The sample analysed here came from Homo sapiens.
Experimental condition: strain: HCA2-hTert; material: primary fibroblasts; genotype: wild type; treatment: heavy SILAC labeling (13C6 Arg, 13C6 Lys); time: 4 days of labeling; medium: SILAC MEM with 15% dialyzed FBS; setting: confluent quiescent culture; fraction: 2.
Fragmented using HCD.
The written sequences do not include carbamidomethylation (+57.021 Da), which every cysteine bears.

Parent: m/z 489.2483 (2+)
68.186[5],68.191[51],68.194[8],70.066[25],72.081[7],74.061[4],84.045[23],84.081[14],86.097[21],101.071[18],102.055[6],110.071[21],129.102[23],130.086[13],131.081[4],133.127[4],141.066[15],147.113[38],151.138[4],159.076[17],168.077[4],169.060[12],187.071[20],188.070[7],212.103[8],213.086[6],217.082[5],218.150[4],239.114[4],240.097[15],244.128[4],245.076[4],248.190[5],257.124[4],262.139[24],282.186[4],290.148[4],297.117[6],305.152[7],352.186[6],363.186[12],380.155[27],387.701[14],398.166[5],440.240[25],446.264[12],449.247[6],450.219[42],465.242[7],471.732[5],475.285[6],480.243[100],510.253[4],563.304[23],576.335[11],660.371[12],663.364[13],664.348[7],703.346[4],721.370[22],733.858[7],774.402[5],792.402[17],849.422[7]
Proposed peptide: QGAGTLSTDK [high]
Precursor mass error: -0.5 ppm
Matched intensity: 61%
Bonds covered: 9 of 9
Source protein: Cysteine and glycine-rich protein 1 (CSRP1, P21291)
Protein positions: 75-84
Organism: Homo sapiens
Order not fixed by the main ion series: none
Fragment matches: 74.061 imm. T | 84.045 imm. Q-NH3 | 84.081 imm. K-NH3 | 86.097 imm. L/I | 101.071 a1 | 129.102 y1-H2O | 130.086 y1-NH3 | 131.081 int GT-CO | 141.066 int GT-H2O | 147.113 y1 | 159.076 int GT | 168.077 b2-H2O | 169.060 b2-NH3 | 217.082 int TD | 239.114 b3-H2O | 240.097 b3-NH3 | 244.128 y2-H2O | 257.124 b3 | 262.139 y2 | 297.117 b4-NH3 | 352.186 y7-H2O²⁺ | 363.186 y3 | 387.701 y8-H2O²⁺ | 398.166 b5-NH3 | 450.219 y4 | 480.243 p-H2O²⁺ | 563.304 y5 | 664.348 y6 | 721.370 y7 | 774.402 y8-H2O | 792.402 y8 | 849.422 y9